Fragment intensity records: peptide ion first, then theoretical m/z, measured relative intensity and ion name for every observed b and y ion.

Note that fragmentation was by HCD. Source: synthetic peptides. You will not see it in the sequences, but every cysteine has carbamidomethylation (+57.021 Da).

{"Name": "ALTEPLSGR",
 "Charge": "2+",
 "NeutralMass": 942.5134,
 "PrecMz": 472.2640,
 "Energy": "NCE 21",
 "mz": [185.128, 232.140, 265.158, 286.176, 319.172, 329.680, 380.203, 415.219, 432.257, 436.745, 529.309, 625.356, 658.352, 759.400],
 "h": [32, 2, 16, 15, 3, 1, 27, 14, 2, 4, 100, 1, 21, 70],
 "ann": ["b2", "y2", "y5²⁺", "b3", "y3", "y6²⁺", "y7²⁺", "b4", "y4", "y8²⁺", "y5", "b6", "y6", "y7"]}

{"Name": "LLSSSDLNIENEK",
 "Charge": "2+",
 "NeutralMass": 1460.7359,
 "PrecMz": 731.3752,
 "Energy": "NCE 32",
 "mz": [147.113, 227.175, 276.155, 314.207, 390.198, 401.239, 519.241, 603.298, 618.291, 632.325, 674.833, 746.368, 830.425, 859.452, 974.479, 1061.511, 1148.543, 1235.575, 1348.659],
 "h": [11, 61, 6, 15, 27, 2, 38, 3, 2, 23, 7, 32, 2, 26, 24, 44, 32, 100, 7],
 "ann": ["y1", "b2", "y2", "b3", "y3", "b4", "y4", "b6", "y11²⁺", "y5", "y12²⁺", "y6", "b8", "y7", "y8", "y9", "y10", "y11", "y12"]}

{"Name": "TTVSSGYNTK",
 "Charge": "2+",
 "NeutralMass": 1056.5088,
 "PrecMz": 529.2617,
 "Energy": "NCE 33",
 "mz": [147.113, 203.103, 248.160, 302.171, 362.203, 378.680, 389.203, 428.214, 525.267, 582.288, 669.320, 756.352, 855.421, 956.468],
 "h": [3, 36, 7, 1, 16, 1, 1, 1, 6, 16, 32, 100, 62, 4],
 "ann": ["y1", "b2", "y2", "b3", "y3", "y7²⁺", "b4", "y8²⁺", "y4", "y5", "y6", "y7", "y8", "y9"]}

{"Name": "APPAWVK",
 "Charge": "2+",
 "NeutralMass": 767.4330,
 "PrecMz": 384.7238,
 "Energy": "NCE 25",
 "mz": [147.113, 169.097, 246.181, 266.150, 300.679, 337.187, 349.205, 432.261, 503.298, 600.350, 622.335, 697.403],
 "h": [3, 22, 2, 1, 6, 1, 52, 6, 4, 100, 1, 6],
 "ann": ["y1", "b2", "y2", "b3", "y5²⁺", "b4", "y6²⁺", "y3", "y4", "y5", "b6", "y6"]}

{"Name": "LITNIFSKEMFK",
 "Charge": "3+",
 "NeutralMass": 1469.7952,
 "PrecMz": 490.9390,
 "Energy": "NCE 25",
 "mz": [147.113, 227.175, 294.181, 328.223, 341.683, 385.199, 425.222, 442.266, 458.733, 515.276, 554.264, 555.350, 572.297, 622.821, 679.363, 682.359, 769.391, 916.460, 1029.544, 1046.588, 1143.587, 1177.629],
 "h": [3, 10, 2, 1, 1, 1, 1, 1, 1, 3, 1, 1, 5, 100, 21, 1, 4, 9, 3, 1, 1, 1],
 "ann": ["y1", "b2", "y2", "b3", "y5²⁺", "y6²⁺", "y3", "b4", "y7²⁺", "y8²⁺", "y4", "b5", "y9²⁺", "y10²⁺", "y11²⁺", "y5", "y6", "y7", "y8", "b9", "y9", "b10"]}

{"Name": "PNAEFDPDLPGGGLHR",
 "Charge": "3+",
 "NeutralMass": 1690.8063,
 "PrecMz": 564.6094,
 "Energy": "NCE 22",
 "mz": [175.119, 212.103, 270.156, 283.140, 312.178, 347.193, 403.735, 412.183, 509.775, 539.305, 567.289, 596.326, 640.823, 674.278, 693.379, 740.863, 797.884, 806.463, 886.358, 999.442],
 "h": [2, 5, 1, 2, 1, 100, 11, 3, 14, 5, 2, 11, 3, 15, 45, 4, 3, 1, 26, 16],
 "ann": ["y1", "b2", "y5²⁺", "b3", "y2", "y7²⁺", "y8²⁺", "b4", "y10²⁺", "y5", "y11²⁺", "y6", "y12²⁺", "b6", "y7", "y14²⁺", "y15²⁺", "y8", "b8", "b9"]}

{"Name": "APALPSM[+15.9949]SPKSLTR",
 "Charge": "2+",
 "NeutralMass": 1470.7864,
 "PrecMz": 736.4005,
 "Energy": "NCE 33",
 "mz": [169.097, 175.119, 240.134, 276.167, 353.218, 389.251, 476.283, 511.769, 560.295, 616.837, 652.356, 700.882, 701.430, 788.462, 935.498, 1022.530, 1119.583, 1232.667, 1303.704],
 "h": [30, 8, 77, 2, 29, 2, 3, 6, 62, 19, 1, 10, 12, 11, 2, 7, 100, 4, 6],
 "ann": ["b2", "y1", "b3", "y2", "b4", "y3", "y4", "y9²⁺", "y10²⁺", "y11²⁺", "y12²⁺", "y13²⁺", "y6", "y7", "y8", "y9", "y10", "y11", "y12"]}

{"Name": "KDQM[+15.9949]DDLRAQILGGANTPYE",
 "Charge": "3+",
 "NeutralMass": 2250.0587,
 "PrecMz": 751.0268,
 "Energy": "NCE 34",
 "mz": [148.060, 244.129, 311.124, 372.188, 408.177, 509.224, 609.283, 634.250, 665.825, 722.367, 749.277, 751.902, 779.388, 814.907, 871.928, 922.452, 1217.558],
 "h": [41, 10, 45, 4, 100, 10, 29, 4, 22, 15, 10, 30, 18, 24, 30, 12, 4],
 "ann": ["y1", "b2", "y2", "b3", "y3", "y4", "b10²⁺", "b5", "b11²⁺", "b12²⁺", "b6", "y14²⁺", "b14²⁺", "b15²⁺", "b16²⁺", "b17²⁺", "b10"]}

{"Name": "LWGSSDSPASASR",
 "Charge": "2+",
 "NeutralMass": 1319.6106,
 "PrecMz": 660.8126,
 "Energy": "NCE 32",
 "mz": [175.119, 262.151, 294.659, 300.171, 333.188, 357.192, 420.220, 444.224, 491.257, 588.310, 604.271, 646.283, 675.342, 733.315, 790.369, 877.401, 964.433, 1021.454, 1207.534],
 "h": [2, 2, 1, 22, 2, 4, 3, 1, 2, 20, 4, 1, 26, 1, 10, 16, 14, 100, 3],
 "ann": ["y1", "y2", "y6²⁺", "b2", "y3", "b3", "y4", "b4", "y5", "y6", "y12²⁺", "b6", "y7", "b7", "y8", "y9", "y10", "y11", "y12"]}

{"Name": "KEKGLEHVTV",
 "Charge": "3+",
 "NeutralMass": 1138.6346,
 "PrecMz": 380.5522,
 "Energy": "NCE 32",
 "mz": [110.071, 118.086, 219.134, 258.145, 386.240, 411.727, 443.261, 461.261, 511.785, 556.345, 685.388, 822.447],
 "h": [58, 58, 61, 9, 3, 100, 3, 21, 4, 3, 12, 24],
 "ann": ["H immonium", "y1", "y2", "b2", "b3", "b7²⁺", "b4", "b8²⁺", "b9²⁺", "b5", "b6", "b7"]}

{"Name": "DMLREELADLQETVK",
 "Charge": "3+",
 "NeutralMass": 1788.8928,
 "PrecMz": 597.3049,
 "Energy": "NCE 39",
 "mz": [147.113, 246.181, 247.075, 347.229, 359.211, 360.159, 387.676, 476.271, 516.260, 604.330, 645.302, 715.878, 717.414, 772.420, 774.345, 832.441, 887.429, 903.478, 958.466, 1073.493, 1186.577],
 "h": [24, 14, 13, 21, 1, 4, 3, 21, 8, 24, 13, 1, 21, 9, 100, 34, 32, 16, 10, 29, 2],
 "ann": ["y1", "y2", "b2", "y3", "y6²⁺", "b3", "b6²⁺", "y4", "b4", "y5", "b5", "y12²⁺", "y6", "y13²⁺", "b6", "y7", "b7", "y8", "b8", "b9", "b10"]}

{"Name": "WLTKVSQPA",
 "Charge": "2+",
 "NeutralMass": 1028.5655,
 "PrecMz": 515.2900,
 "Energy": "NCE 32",
 "mz": [187.108, 300.171, 401.218, 470.766, 628.382, 715.414, 730.409, 843.472, 843.493, 940.525],
 "h": [100, 10, 4, 6, 4, 3, 20, 18, 18, 3],
 "ann": ["y2", "b2", "b3", "b8²⁺", "b5", "b6", "y7", "b7", "y8", "b8"]}

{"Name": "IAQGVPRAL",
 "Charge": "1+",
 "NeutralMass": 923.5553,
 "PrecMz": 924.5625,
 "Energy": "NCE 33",
 "mz": [313.187, 370.208, 456.293, 469.277, 555.361, 612.383, 722.431, 740.441, 793.468, 811.478],
 "h": [6, 35, 42, 16, 3, 8, 30, 9, 10, 100],
 "ann": ["b3", "b4", "y4", "b5", "y5", "y6", "b7", "y7", "b8", "y8"]}